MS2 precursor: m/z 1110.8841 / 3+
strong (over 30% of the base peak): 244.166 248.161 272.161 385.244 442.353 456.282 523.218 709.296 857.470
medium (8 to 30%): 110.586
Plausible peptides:
1. [+57.0215]-TLIASSNLLEPSGIAIDYLTDTLYWC[+57.0215]DTK, 0.40
Explained peaks:
  244.166 a2
  248.161 y2
  272.161 b2
  385.244 b3
  456.282 b4
  523.218 y4
  709.296 y5
  857.470 b8

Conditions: Sample source (organism): Rattus norvegicus. Sample conditions: method: nanoLC-MS/MS, data-dependent acquisition, label-free. Peptides were produced with trypsin as the protease.